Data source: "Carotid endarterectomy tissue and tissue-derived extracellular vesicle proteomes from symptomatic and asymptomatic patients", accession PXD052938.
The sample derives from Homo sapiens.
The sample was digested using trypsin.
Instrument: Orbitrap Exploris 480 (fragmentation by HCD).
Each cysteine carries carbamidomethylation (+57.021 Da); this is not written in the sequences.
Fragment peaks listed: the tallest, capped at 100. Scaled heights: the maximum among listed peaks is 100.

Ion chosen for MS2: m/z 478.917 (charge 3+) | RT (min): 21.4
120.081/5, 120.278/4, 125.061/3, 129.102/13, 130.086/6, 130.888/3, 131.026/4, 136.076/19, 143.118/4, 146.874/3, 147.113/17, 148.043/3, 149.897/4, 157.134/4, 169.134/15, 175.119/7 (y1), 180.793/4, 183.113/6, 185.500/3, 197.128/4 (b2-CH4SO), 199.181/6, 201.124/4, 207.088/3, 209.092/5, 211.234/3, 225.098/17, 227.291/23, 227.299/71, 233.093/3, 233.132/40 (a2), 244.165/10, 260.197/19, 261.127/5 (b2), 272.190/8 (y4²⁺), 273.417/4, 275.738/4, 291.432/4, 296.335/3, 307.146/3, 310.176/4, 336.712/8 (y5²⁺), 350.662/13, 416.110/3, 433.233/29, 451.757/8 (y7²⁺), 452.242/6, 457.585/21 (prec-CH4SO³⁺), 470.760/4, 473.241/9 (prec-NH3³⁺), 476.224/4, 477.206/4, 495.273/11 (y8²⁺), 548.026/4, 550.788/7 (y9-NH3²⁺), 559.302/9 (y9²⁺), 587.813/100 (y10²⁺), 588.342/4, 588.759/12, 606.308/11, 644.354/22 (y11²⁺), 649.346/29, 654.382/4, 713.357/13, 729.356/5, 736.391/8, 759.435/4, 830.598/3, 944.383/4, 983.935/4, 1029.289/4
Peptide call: M(ox)LGQSTEELRVR [confident]
PTMs: oxidation on M1
Theoretical neutral mass: 1433.7297 Da
Explained intensity: 35%
Bonds covered: 8 of 11
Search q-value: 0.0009
Source protein: Apolipoprotein E (APOE, P02649)
Location: 143-154
Species: Homo sapiens
Peptide ends: one end was not made by the enzyme